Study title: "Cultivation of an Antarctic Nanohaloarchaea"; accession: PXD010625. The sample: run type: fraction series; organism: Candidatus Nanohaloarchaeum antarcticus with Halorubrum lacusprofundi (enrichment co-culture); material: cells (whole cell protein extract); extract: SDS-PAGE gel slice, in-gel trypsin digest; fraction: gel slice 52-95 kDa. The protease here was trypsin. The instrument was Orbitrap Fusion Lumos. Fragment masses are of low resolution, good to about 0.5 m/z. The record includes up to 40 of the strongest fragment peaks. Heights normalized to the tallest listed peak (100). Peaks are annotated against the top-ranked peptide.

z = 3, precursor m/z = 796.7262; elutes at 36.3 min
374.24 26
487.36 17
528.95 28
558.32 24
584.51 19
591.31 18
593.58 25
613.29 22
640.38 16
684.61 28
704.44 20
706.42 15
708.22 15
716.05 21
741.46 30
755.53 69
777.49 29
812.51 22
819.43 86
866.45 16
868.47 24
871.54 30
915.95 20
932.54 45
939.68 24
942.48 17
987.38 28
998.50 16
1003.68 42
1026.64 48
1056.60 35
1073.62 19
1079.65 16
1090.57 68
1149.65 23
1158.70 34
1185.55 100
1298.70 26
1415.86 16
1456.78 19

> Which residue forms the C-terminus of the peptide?
R = arginine.

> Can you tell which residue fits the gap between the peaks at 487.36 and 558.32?
Gap of 70.96 observed, consistent with residue mass 71.04 for alanine (A).

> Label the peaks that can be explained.
374.24 y(4) | 487.36 y(5) | 528.95 b(10)++ | 558.32 y(6) | 584.51 b(11)-H2O++ | 593.58 b(11)++ or y(12)-H2O++ | 613.29 b(6) | 684.61 b(13)-H2O++ | 704.44 y(20)+++ | 741.46 b(7) | 812.51 b(8) | 819.43 y(8) | 915.95 b(17)++ | 932.54 y(9) | 942.48 b(18)-H2O++ | 987.38 y(19)++ | 1003.68 y(10) | 1073.62 y(11)-NH3 | 1090.57 y(11) | 1185.55 b(11) | 1298.70 b(12) | 1456.78 b(14)

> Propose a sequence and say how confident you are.
YGGHVVQAEDELSAINM(ox)ALGAAR - 99%

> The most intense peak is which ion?
Peak at m/z 1185.55, assigned b(11): the first 11 residues (YGGHVVQAEDE), charge 1+.

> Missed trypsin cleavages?
Missed sites: 0.

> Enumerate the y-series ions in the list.
y4, y5, y6, y8, y9, y10, y11, y19 and y20.